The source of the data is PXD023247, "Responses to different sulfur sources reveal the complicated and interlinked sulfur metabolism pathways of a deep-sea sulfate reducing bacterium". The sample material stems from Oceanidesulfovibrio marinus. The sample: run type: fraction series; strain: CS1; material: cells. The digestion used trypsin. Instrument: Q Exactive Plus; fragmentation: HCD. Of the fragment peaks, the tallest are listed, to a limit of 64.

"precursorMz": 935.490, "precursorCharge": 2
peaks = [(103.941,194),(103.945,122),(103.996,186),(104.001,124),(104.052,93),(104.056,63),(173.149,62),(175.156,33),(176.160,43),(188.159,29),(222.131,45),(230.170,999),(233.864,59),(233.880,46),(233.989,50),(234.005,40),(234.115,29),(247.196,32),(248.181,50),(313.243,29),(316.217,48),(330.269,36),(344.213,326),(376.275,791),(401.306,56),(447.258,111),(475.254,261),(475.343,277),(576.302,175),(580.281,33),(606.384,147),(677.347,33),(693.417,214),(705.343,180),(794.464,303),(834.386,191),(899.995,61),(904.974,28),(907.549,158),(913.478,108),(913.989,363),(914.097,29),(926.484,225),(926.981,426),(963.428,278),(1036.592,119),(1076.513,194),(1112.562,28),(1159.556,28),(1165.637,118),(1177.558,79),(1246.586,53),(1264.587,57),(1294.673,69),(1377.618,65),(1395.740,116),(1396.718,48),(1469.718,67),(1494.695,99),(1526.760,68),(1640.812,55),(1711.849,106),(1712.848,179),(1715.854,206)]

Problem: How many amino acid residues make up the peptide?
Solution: Peptide length = 12 residues.

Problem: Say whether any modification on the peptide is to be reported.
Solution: Yes. What should be reported: a TMT 6/10/11-plex tag on the N-terminus and a TMT 6/10/11-plex tag on K12.

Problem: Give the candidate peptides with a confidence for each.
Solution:
1. [TMT6plex]-NMTEEEITSMVK[TMT6plex] | 99%

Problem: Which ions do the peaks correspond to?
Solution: 230.170 is intact tag; 376.275 is y_1; 926.981 is precursor-NH3^2; 344.213 is b_1; 794.464 is y_5; 963.428 is b_6; 475.343 is y_2; 475.254 is b_2; 926.484 is precursor-H2O^2; 693.417 is y_4; 1076.513 is b_7; 834.386 is b_5; 705.343 is b_4; 576.302 is b_3; 907.549 is y_6; 606.384 is y_3; 1036.592 is y_7; 1165.637 is y_8; 447.258 is a_2; 1494.695 is b_11; 104.052 is imm M; 1177.558 is b_8; 1294.673 is y_9; 1526.760 is y_11; 1377.618 is b_10-H2O; 1264.587 is b_9; 1246.586 is b_9-H2O; 316.217 is a_1; 677.347 is a_4; 1159.556 is b_8-H2O

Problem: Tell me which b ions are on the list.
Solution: b1, b2, b3, b4, b5, b6, b7, b8, b9 and b11.